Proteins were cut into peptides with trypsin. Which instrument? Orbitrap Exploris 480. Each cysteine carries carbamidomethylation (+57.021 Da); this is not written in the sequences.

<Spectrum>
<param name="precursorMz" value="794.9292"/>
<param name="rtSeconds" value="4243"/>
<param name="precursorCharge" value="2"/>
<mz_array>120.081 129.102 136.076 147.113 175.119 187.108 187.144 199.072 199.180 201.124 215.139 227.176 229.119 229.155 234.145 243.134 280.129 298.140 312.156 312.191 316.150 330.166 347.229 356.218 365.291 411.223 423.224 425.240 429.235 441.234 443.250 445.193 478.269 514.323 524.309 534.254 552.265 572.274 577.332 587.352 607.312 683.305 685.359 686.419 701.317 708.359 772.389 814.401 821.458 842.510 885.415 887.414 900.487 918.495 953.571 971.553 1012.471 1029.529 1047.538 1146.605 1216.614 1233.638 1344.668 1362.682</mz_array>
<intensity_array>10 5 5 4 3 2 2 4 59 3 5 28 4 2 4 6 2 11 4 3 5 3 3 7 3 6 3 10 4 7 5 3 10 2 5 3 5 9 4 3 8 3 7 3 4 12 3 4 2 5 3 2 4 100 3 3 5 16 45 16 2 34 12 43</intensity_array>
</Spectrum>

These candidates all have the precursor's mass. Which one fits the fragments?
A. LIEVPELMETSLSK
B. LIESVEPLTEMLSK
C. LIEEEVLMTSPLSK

Answer: B

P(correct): 99%
What each peak is: y1-H2O at 129.10; y1 at 147.11; internal-SV at 187.11; internal-LT-CO at 187.14; a2 at 199.18; internal-LS at 201.12; internal-LT at 215.14; b2 at 227.18; internal-VE at 229.12; y2 at 234.15; internal-IE at 243.13; internal-ESV-H2O at 298.14; internal-IES-H2O at 312.16; internal-PLT at 312.19; internal-ESV at 316.15; internal-IES at 330.17; y3 at 347.23; b3 at 356.22; y7²⁺ at 411.22; b4-H2O at 425.24; internal-IESV at 429.24; internal-EPLT at 441.23; b4 at 443.25; internal-ESVE at 445.19; y4 at 478.27; b5-H2O at 524.31; internal-PLTEM at 572.27; y5 at 607.31; internal-PLTEML at 685.36; y6 at 708.36; y8-H2O at 900.49; y8 at 918.50; y9-H2O at 1029.53; y9 at 1047.54; y10 at 1146.61; y11-NH3 at 1216.61; y11 at 1233.64; y12-H2O at 1344.67; y12 at 1362.68
Apparently also in the isolation window: DHAETPGIFENAEEGVVGEIIR, 3+, precursor 794.72. Ions: y1 at 175.12; y5 at 587.35; y6 at 686.42; y8 at 842.51; y9 at 971.55